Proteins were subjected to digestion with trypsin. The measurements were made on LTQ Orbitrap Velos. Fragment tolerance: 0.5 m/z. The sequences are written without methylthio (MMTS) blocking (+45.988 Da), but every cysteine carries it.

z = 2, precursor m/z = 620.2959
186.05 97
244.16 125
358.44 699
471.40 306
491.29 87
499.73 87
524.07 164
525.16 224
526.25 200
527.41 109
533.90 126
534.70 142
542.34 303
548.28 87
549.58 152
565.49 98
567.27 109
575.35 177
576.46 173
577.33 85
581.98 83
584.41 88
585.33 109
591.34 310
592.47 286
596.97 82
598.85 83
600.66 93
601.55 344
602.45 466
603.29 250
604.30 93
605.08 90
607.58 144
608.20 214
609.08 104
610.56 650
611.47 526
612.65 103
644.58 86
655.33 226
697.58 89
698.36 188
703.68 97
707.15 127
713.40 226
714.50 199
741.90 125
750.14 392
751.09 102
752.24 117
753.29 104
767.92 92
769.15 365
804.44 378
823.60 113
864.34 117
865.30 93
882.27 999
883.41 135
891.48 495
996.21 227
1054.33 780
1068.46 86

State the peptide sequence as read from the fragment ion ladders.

With m/z 620.2959 and charge 2+, the precursor has a neutral mass of 1238.577 Da.

y series, C-terminal end first, starting from the mass of water plus a proton (19.018):
y2 244.16: +225.14 = a mass that would fit K/Q + P
y3 358.44: +114.28 = N
y4 471.40: +112.96 = L/I
y5 542.34: +70.94 = A
y6 655.33: +112.99 = L/I
y7 804.44: +149.11 = C(+45.99)
y8 891.48: +87.04 = S
y9 1054.33: +162.85 = Y
Intact peptide (MH+) less the final y ion: 185.25 = a mass that would fit A + N, or G + K/Q

b ions, from the N-terminus, starting at a proton (1.007):
b2 186.05: +185.04 = a mass that would fit A + N, or G + K/Q
b 585.33: +399.28 = a gap, not read here
b 698.36: +113.03 = L/I
b 769.15: +70.79 = A
b 882.27: +113.12 = L/I
MH+ - H2O - last b ion: 339.30 = a gap, not read here

From these steps alone: {185.04}YSCLALN{225.14}. Leu and Ile weigh the same, so both are written L.

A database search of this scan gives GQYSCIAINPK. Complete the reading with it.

GQ accounts for the 185.04 gap (calc. 185.080).
PK accounts for the 225.14 gap (calc. 225.148).
Calculated mass 1238.579 Da; observed 1238.577 Da.

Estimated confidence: firm, 99%
Peaks accounted for:
244.16: y2
358.44: y3
471.40: y4
542.34: y5
655.33: y6
804.44: y7
891.48: y8
1054.33: y9
186.05: b2
585.33: b5
698.36: b6
769.15: b7
882.27: b8
567.27: b5-H2O
752.24: b7-NH3
864.34: b8-H2O
883.41: b8+i